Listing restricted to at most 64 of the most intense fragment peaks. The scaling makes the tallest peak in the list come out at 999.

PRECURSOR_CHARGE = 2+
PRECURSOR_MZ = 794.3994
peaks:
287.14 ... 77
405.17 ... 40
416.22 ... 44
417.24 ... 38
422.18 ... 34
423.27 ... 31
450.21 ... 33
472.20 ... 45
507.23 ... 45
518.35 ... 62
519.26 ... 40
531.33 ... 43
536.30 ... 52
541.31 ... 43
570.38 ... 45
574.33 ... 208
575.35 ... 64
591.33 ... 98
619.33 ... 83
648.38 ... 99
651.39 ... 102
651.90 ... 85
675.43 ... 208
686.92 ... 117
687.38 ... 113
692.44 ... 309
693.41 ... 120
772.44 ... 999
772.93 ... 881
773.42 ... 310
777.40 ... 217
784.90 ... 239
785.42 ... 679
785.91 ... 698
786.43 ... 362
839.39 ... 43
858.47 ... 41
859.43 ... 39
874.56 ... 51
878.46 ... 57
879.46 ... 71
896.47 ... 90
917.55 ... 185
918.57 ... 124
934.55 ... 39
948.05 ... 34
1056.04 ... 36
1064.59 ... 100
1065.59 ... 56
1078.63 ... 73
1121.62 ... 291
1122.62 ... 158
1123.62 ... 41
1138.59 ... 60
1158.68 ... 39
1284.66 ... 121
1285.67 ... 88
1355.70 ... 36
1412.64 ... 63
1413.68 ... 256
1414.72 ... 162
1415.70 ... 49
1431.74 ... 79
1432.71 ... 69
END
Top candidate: TNAYGFLETPYRR
Reliability: high
Next best: none in contention
Modified residues: none | Formula: C72H106N20O21 | Calculated monoisotopic mass: 1586.7841 Da | Intensity explained: 44% | Bonds covered: 8 of 12 | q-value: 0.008 | Precursor neutral mass: 1586.784 Da
Assigned peaks: 591.33 (y4) | 692.44 (y5) | 934.55 (y7) | 541.31 (y8²⁺) | 1138.59 (y9) | 651.39 (y10²⁺) | 686.92 (y11²⁺) | 287.14 (b3) | 450.21 (b4) | 507.23 (b5) | 896.47 (b8) | 1413.68 (b12) | 574.33 (y4-NH3) | 675.43 (y5-NH3) | 917.55 (y7-NH3) | 1064.59 (y8-NH3) | 1121.62 (y9-NH3) | 1284.66 (y10-NH3) | 1355.70 (y11-NH3) | 878.46 (b8-H2O) | 879.46 (b8-NH3) | 422.18 (a4) | 785.42 (prec-H2O²⁺) | 575.35 (y4-NH3 13C) | 693.41 (y5 13C) | 918.57 (y7-NH3 13C) | 1065.59 (y8-NH3 13C) | 1122.62 (y9-NH3 13C) | 1285.67 (y10-NH3 13C) | 1414.72 (b12 13C)

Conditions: Material from Acidithiobacillus caldus was analysed. Sample details: material: planktonic cells. Protease: trypsin. The experiment used LTQ Orbitrap Elite as its mass spectrometer. Fragment m/z values are accurate only to about 0.5.